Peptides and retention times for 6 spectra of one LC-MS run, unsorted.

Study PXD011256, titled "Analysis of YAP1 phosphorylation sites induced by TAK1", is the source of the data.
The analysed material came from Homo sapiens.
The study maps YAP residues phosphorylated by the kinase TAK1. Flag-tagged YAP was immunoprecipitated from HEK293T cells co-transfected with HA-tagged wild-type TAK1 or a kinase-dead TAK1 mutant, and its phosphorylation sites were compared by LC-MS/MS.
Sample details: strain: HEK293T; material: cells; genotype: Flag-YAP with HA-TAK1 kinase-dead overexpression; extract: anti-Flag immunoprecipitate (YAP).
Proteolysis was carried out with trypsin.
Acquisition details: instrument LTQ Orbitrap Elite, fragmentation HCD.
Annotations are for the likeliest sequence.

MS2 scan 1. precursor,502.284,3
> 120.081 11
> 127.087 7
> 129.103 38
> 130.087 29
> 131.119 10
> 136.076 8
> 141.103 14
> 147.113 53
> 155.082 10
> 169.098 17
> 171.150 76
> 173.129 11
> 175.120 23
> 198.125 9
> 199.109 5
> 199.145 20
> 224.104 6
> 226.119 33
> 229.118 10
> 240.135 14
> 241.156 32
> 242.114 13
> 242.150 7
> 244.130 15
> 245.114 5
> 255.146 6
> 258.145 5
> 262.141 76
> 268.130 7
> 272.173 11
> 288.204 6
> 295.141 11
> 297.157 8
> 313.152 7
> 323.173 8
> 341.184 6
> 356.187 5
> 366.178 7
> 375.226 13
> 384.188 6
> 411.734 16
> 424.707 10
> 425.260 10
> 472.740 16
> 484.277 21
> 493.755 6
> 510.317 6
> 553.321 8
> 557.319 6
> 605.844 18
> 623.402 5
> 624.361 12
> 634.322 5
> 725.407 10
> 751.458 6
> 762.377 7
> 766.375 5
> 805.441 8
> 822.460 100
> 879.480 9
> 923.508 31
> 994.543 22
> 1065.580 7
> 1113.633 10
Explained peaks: 175.120 [y1], 288.204 [y2], 425.260 [y3], 553.321 [y4], 624.361 [y5], 725.407 [y6], 822.460 [y7], 411.734 [y7++], 923.508 [y8], 994.543 [y9], 1065.580 [y10], 199.145 [b2], 805.441 [y7-NH3], 171.150 [a2], 224.104 [int SGP-H2O], 226.119 [int GPA], 240.135 [int PAA], 242.114 [int SGP], 244.130 [int VSG], 297.157 [int GPAA], 313.152 [int SGPA], 341.184 [int VSGP]
Top candidate: VVSGPAATPTAQHLR - 90%
RT (min): 17.5

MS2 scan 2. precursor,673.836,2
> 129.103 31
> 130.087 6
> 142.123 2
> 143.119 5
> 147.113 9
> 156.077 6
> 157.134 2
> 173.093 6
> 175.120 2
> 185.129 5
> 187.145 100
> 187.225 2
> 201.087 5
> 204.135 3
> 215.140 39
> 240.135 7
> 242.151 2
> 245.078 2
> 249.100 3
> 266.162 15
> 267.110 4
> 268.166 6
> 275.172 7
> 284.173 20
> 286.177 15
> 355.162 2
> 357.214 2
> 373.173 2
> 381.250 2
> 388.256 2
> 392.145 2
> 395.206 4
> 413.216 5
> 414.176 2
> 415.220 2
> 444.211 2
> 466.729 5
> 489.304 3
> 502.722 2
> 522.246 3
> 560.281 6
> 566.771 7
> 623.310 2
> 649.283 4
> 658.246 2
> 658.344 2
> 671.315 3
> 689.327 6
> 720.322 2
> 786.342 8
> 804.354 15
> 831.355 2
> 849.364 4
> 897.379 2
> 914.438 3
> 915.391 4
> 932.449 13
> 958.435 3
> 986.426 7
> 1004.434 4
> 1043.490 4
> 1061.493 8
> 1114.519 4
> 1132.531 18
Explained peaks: 147.113 [y1], 284.173 [y2], 413.216 [y3], 560.281 [y4], 689.327 [y5], 804.354 [y6], 932.449 [y7], 466.729 [y7++], 1061.493 [y8], 1132.531 [y9], 566.771 [y9++], 623.310 [y10++], 215.140 [b2], 286.177 [b3], 415.220 [b4], 658.344 [b6], 129.103 [y1-H2O], 130.087 [y1-NH3], 266.162 [y2-H2O], 395.206 [y3-H2O], 671.315 [y5-H2O], 786.342 [y6-H2O], 914.438 [y7-H2O], 1043.490 [y8-H2O], 522.246 [y8-H2O++], 1114.519 [y9-H2O], 268.166 [b3-H2O], 187.145 [a2], 157.134 [int LA-CO], 173.093 [int AE-CO], 185.129 [int LA], 201.087 [int AE], 245.078 [int DE], 249.100 [int EH-H2O], 267.110 [int EH], 355.162 [int EKD-H2O], 373.173 [int EKD], 392.145 [int DEF], 414.176 [int FEH], 444.211 [int AEKD]
Top candidate: TLAEKDEFEHK - 99%
RT (min): 10.0

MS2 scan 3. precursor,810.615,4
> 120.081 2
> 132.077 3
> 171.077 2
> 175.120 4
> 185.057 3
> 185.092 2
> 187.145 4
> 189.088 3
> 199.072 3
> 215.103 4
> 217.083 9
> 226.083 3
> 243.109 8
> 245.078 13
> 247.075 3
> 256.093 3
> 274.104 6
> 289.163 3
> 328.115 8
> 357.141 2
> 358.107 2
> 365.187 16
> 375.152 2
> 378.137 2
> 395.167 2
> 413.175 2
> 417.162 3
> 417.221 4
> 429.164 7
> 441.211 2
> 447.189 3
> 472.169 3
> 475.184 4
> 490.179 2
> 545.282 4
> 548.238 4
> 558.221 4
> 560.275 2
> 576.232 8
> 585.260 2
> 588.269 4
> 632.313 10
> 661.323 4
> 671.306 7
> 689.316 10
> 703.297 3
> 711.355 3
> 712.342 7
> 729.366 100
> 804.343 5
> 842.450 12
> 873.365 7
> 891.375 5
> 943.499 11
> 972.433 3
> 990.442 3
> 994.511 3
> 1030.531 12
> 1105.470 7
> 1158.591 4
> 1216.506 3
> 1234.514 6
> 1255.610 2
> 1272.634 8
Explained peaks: 175.120 [y1], 289.163 [y2], 417.221 [y3], 545.282 [y4], 632.313 [y5], 729.366 [y6], 365.187 [y6++], 842.450 [y7], 943.499 [y8], 1030.531 [y9], 1158.591 [y10], 1272.634 [y11], 429.164 [b4], 576.232 [b5], 689.316 [b6], 804.343 [b7], 891.375 [b8], 990.442 [b9], 1105.470 [b10], 1234.514 [b11], 711.355 [y6-H2O], 712.342 [y6-NH3], 1255.610 [y11-NH3], 558.221 [b5-H2O], 671.306 [b6-H2O], 873.365 [b8-H2O], 972.433 [b9-H2O], 1216.506 [b11-H2O], 548.238 [a5], 661.323 [a6], 171.077 [int ST-H2O], 185.092 [int PS], 189.088 [int ST], 199.072 [int DT-H2O], 215.103 [int VD], 217.083 [int DT], 243.109 [int NQ], 245.078 [int DE], 247.075 [int MD], 256.093 [int DTG-H2O], 274.104 [int DTG], 328.115 [int PDD], 375.152 [int TGDT], 417.162 [int N[+0.9840]SVD], 441.211 [int PSQQ], 475.184 [int PDDF], 588.269 [int PDDFL], 703.297 [int PDDFLN[+0.9840]], 120.081 [imm. F]
Top candidate: TPDDFLN[+0.9840]SVDEMDTGDTINQSTLPSQQNR - 98%
RT (min): 58.0

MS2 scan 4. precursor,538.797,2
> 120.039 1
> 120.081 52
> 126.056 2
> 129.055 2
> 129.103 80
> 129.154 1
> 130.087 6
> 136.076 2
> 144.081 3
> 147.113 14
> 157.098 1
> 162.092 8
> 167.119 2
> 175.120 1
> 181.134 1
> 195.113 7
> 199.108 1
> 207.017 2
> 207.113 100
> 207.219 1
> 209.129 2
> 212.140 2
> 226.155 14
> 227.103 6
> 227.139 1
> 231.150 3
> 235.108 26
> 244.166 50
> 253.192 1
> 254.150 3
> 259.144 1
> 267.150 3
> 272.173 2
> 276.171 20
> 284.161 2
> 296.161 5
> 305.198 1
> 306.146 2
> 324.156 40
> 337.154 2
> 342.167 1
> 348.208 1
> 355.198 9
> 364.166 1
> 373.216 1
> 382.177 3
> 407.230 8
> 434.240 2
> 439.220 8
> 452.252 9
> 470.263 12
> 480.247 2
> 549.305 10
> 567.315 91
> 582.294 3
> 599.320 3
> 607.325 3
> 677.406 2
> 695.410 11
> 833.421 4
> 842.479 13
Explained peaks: 147.113 [y1], 244.166 [y2], 470.263 [y4], 567.315 [y5], 284.161 [y5++], 695.410 [y6], 348.208 [y6++], 842.479 [y7], 235.108 [b2], 382.177 [b3], 607.325 [b5], 833.421 [b7], 129.103 [y1-H2O], 130.087 [y1-NH3], 226.155 [y2-H2O], 227.139 [y2-NH3], 355.198 [y3-H2O], 452.252 [y4-H2O], 549.305 [y5-H2O], 364.166 [b3-H2O], 207.113 [a2], 167.119 [int PP-CO], 195.113 [int PP], 199.108 [int PE-CO], 227.103 [int PE], 276.171 [int FK], 306.146 [int PPE-H2O], 324.156 [int PPE], 120.081 [imm. F]
Top candidate: SFFKPPEPK - 99%
RT (min): 39.5

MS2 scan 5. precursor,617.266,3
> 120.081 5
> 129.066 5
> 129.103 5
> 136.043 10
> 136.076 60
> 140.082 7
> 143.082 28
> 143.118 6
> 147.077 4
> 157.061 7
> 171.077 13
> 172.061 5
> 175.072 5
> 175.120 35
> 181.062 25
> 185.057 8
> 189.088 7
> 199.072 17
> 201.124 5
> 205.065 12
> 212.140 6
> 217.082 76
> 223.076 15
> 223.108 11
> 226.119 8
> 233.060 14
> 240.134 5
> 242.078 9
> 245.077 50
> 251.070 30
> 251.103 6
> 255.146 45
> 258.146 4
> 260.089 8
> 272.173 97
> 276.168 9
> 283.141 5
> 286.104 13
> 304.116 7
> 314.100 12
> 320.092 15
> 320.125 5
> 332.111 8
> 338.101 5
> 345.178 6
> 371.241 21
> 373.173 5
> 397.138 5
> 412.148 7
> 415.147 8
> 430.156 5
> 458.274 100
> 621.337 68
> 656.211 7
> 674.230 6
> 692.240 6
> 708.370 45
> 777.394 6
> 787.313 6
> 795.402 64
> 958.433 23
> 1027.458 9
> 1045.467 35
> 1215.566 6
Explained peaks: 175.120 [y1], 272.173 [y2], 371.241 [y3], 458.274 [y4], 621.337 [y5], 708.370 [y6], 795.402 [y7], 958.433 [y8], 1045.467 [y9], 1215.566 [y11], 245.077 [b2], 332.111 [b3], 692.240 [b7], 255.146 [y2-NH3], 777.394 [y7-H2O], 1027.458 [y9-H2O], 314.100 [b3-H2O], 415.147 [b4-H2O], 674.230 [b7-H2O], 787.313 [b8-H2O], 217.082 [a2], 304.116 [a3], 147.077 [int SS-CO], 157.061 [int SS-H2O], 171.077 [int ST-H2O], 175.072 [int SS], 189.088 [int ST], 201.124 [int LS], 223.076 [int SM[+31.9898]-CO], 223.108 [int SY-CO], 233.060 [int SM[+31.9898]-H2O], 240.134 [int SGL-H2O], 242.078 [int DSG-H2O], 251.070 [int SM[+31.9898]], 251.103 [int SY], 258.146 [int SGL], 260.089 [int DSG], 320.092 [int SM[+31.9898]S-H2O], 338.101 [int SM[+31.9898]S], 345.178 [int SGLS], 373.173 [int DSGL], 136.076 [imm. Y]
Top candidate: DESTDSGLSM[+31.9898]SSYSVPR - 90%
RT (min): 36.3

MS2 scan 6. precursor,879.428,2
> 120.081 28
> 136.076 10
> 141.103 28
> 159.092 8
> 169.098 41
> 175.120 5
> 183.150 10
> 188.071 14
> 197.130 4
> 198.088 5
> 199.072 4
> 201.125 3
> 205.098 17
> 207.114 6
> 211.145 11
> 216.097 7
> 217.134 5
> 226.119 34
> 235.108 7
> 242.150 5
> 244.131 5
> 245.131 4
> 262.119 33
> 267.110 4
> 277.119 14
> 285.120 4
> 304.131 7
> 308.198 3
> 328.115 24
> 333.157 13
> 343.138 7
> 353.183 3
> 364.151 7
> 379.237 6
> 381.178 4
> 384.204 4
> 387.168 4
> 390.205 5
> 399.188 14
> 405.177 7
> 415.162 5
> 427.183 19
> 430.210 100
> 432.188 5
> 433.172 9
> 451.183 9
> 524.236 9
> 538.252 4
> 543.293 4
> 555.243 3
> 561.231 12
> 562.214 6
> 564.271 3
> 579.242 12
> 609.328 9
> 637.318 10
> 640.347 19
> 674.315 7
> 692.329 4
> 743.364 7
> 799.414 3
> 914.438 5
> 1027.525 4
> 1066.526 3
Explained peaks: 205.098 [y1], 262.119 [y2], 333.157 [y3], 430.210 [y4], 543.293 [y5], 640.347 [y6], 1066.526 [y10], 216.097 [b2], 579.242 [b5], 692.329 [b6], 198.088 [b2-H2O], 199.072 [b2-NH3], 285.120 [b3-H2O], 432.188 [b4-H2O], 433.172 [b4-NH3], 561.231 [b5-H2O], 562.214 [b5-NH3], 674.315 [b6-H2O], 141.103 [int PA-CO], 169.098 [int PA], 183.150 [int IP-CO], 197.130 [int VP], 207.114 [int SF-CO], 211.145 [int IP], 226.119 [int PAG], 235.108 [int SF], 277.119 [int FE], 308.198 [int PLP], 328.115 [int PDD], 364.151 [int SFE], 379.237 [int PLPA], 390.205 [int FEI], 427.183 [int PDDV], 451.183 [int SSFE], 524.236 [int PDDVP], 637.318 [int PDDVPL], 120.081 [imm. F], 159.092 [imm. W]
Top candidate: QSSFEIPDDVPLPAGW - 99%
RT (min): 69.8